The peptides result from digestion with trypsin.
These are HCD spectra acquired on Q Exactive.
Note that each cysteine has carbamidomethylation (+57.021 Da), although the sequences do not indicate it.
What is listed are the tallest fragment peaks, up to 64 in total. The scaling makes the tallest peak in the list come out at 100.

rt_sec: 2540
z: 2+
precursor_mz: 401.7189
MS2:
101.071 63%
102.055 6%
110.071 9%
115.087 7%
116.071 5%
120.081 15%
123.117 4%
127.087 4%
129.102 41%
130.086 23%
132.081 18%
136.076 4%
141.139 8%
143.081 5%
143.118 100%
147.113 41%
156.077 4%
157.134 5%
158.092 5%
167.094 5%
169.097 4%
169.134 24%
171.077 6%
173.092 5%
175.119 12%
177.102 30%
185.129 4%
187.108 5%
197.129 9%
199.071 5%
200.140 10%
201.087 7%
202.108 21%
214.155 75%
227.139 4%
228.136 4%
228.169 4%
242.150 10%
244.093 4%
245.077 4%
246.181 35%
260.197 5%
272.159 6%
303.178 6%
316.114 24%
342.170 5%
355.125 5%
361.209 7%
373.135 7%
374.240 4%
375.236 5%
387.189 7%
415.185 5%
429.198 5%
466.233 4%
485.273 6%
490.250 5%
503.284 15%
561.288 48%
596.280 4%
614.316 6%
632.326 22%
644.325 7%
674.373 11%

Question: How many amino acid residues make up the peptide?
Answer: A total of 7 residues.

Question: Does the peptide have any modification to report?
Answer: No modifications to list.

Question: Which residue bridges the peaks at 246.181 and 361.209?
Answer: Gap: 115.028 | Match: aspartate (D) | Residue mass: 115.027

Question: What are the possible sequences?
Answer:
- QLAEDVK - 99%

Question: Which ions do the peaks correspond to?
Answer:
  147.113 y1
  246.181 y2
  361.209 y3
  490.250 y4
  561.288 y5
  674.373 y6
  242.150 b2
  129.102 y1-H2O
  130.086 y1-NH3
  228.169 y2-H2O
  101.071 a1
  214.155 a2
  316.114 int AED
  415.185 int AEDV
  429.198 int LAED
  102.055 Imm-E

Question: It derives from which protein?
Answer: Nuclear factor NF-kappa-B p105 subunit (NFKB1, P19838), residues 810 to 816.